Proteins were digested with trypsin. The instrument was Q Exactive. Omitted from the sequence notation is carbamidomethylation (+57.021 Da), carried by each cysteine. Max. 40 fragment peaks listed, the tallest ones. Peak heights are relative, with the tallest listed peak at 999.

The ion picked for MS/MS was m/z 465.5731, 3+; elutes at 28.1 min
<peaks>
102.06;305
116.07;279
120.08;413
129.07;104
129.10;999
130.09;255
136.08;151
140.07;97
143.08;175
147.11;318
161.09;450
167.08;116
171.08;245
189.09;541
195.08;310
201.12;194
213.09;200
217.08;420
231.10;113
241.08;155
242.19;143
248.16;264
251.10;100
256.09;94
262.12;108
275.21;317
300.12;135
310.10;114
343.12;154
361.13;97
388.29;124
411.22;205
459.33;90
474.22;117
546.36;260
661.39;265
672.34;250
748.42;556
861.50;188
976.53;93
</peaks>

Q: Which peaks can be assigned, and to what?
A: y1 +K = 147.11; y2 +K = 275.21; y3 +L = 388.29; y4 +A = 459.33; y5 +S = 546.36; y6 +D = 661.39; y7 +S = 748.42; y8 +L = 861.50; y9 +D = 976.53; b2 +TS = 189.09; y1-H2O = 129.10; y1-NH3 = 130.09; b2-H2O = 171.08; b3-H2O = 300.12; a2 = 161.09; int(LS) = 201.12; int(ET-H2O) = 213.09; int(SE) = 217.08; int(ET) = 231.10; int(LK) = 242.19; int(SDSA) = 361.13; imm E = 102.06

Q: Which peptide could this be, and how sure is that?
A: TSETDLSDSALKK - 99%

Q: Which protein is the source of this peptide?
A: Cytidylate kinase-like family protein (TPHV1_190048, A0A0B7GXU6, Treponema phagedenis), residues 163 to 175.

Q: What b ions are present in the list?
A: b2.

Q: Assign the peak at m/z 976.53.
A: That peak, m/z 976.53, is y9: the last 9 residues (DLSDSALKK), charge 1+.